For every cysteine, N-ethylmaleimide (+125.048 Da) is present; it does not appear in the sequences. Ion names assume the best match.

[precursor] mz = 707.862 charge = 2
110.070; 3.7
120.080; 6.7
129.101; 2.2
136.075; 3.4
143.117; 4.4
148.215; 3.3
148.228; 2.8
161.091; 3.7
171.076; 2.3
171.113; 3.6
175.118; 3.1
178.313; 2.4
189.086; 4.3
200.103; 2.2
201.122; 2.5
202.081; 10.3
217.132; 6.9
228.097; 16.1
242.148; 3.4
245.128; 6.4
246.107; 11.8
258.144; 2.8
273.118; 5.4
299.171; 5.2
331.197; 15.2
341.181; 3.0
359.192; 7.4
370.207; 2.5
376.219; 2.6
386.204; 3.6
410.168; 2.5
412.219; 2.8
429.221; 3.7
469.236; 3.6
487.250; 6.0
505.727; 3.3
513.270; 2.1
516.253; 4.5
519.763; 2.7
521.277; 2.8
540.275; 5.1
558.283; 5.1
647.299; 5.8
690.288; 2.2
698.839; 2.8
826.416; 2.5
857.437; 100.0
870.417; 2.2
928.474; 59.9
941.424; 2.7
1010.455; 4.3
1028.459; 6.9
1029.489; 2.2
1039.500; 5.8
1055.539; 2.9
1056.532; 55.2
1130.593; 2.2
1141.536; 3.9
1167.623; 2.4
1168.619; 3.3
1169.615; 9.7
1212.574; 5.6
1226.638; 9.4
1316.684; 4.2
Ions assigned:
175.12	y_1
516.25	y_3
647.30	y_4
857.44	y_6
429.22	y_6 2+
928.47	y_7
1056.53	y_8
1169.62	y_9
1226.64	y_10
189.09	b_2
246.11	b_3
359.19	b_4
487.25	b_5
558.28	b_6
1039.50	y_8-NH3
171.08	b_2-H2O
228.10	b_3-H2O
341.18	b_4-H2O
469.24	b_5-H2O
540.28	b_6-H2O
161.09	a_2
331.20	a_4
143.12	internal-GL-CO
171.11	internal-GL
200.10	internal-QA
242.15	internal-LQ
258.14	internal-SGL
299.17	internal-GLQ
370.21	internal-GLQA
386.20	internal-SGLQ
Peptide call: TSGLQAPIMCLR [99%]
Formula: C60H103N17O18S2
Calculated mass: 1413.7108 Da
Neutral mass: 1413.709 Da

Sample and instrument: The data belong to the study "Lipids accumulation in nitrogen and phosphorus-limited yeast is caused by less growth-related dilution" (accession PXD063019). Species listed for the study: Yarrowia lipolytica and Rhodotorula toruloides. Recorded for this sample: strain: IFO0880; material: cells; method: label-free data-dependent acquisition, Orbitrap Fusion Lumos. Peptides were generated by digestion with trypsin. Frag. method: HCD.